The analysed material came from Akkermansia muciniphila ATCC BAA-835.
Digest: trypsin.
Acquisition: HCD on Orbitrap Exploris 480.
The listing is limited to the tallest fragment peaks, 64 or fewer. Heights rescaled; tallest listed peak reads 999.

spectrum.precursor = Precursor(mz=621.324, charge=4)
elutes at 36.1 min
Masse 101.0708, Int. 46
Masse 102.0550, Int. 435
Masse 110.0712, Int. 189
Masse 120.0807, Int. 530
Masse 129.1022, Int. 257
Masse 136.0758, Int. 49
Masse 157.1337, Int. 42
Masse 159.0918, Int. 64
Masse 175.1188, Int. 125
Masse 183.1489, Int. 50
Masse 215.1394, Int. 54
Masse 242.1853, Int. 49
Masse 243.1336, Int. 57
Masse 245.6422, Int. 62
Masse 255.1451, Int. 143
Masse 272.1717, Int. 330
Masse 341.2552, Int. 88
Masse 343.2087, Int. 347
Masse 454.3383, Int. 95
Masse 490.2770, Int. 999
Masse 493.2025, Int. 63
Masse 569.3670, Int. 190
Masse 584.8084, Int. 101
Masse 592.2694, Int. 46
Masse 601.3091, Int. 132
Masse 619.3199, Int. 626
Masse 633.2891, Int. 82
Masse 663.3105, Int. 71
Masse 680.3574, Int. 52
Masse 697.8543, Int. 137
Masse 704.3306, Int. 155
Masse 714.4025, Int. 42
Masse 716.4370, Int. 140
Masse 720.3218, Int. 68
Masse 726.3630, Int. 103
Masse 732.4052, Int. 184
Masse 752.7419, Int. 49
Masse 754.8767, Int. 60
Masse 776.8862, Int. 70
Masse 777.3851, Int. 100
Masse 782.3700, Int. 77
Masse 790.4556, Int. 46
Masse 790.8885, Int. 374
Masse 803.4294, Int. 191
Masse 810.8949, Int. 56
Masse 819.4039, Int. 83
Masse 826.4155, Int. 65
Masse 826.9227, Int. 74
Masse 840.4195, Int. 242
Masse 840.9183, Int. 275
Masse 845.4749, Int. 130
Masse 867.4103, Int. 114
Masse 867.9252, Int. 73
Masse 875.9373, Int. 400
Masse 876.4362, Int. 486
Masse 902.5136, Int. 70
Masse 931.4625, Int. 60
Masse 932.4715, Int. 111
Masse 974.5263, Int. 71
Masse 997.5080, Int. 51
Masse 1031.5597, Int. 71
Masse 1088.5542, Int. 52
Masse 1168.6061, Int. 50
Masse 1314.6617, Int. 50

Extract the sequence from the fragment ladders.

A neutral mass of 2481.267 Da follows from the precursor at m/z 621.324 with charge 4+.

In the y series, reading runs from the C-terminus and begins at water plus a proton (19.018):
y1 175.1188: +156.1010 = R
y2 272.1717: +97.0529 = P
y3 343.2087: +71.0370 = A
y4 490.2770: +147.0683 = F
y5 619.3199: +129.0429 = E
y6 732.4052: +113.0853 = L/I
y7 803.4294: +71.0242 = A
y8 902.5136: +99.0842 = V
y9 1031.5597: +129.0461 = E
y10 1168.6061: +137.0464 = H
End of the y ladder to MH+: 1313.67 = a gap, not read here

Reading from the N-terminal end, the b series starts at a proton (1.007):
b2 242.1853: +241.1780 = perhaps K + L/I (order unknown)
b3 341.2552: +99.0699 = V
b4 454.3383: +113.0831 = L/I
b5 569.3670: +115.0287 = D
b6 716.4370: +147.0700 = F
b7 845.4749: +129.0379 = E
b8 974.5263: +129.0514 = E
b9 1088.5542: +114.0279 = N
b11 1314.6617: +226.1075 = perhaps E + P (order unknown)

Putting the steps together: <gap 241.1780>VLDFEEN<gap 226.1075>HEVALEFAPR. This is not a full sequence. Read L as L or I.

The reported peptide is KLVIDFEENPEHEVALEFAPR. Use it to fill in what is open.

KL weighs 241.179, for the gap of 241.1780.
PE weighs 226.095, for the gap of 226.1075.
The whole peptide comes to 2481.254 Da, against 2481.267 measured.

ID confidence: 99%
Peak labels: 102.0550 E immonium | 110.0712 H immonium | 120.0807 F immonium | 175.1188 y1 | 215.1394 internal LE-CO | 242.1853 b2 | 243.1336 internal LE | 245.6422 y4²⁺ | 255.1451 y2-NH3 | 272.1717 y2 | 341.2552 b3 | 343.2087 y3 | 454.3383 b4 | 490.2770 y4 | 493.2025 internal PEHE | 569.3670 b5 | 584.8084 y10²⁺ | 592.2694 internal PEHEV | 601.3091 y5-H2O | 619.3199 y5 | 663.3105 internal PEHEVA | 697.8543 y12²⁺ | 714.4025 y6-H2O | 716.4370 b6 | 726.3630 b12²⁺ | 732.4052 y6 | 754.8767 y13²⁺ | 782.3700 b13-NH3²⁺ | 790.8885 b13²⁺ | 803.4294 y7 | 810.8949 y14-NH3²⁺ | 819.4039 y14²⁺ | 840.4195 b14²⁺ | 840.9183 b14²⁺ M+1 | 845.4749 b7 | 867.4103 b15-NH3²⁺ | 875.9373 b15²⁺ | 876.4362 b15²⁺ M+1 | 902.5136 y8 | 932.4715 b16²⁺ | 974.5263 b8 | 1031.5597 y9 | 1088.5542 b9 | 1168.6061 y10 | 1314.6617 b11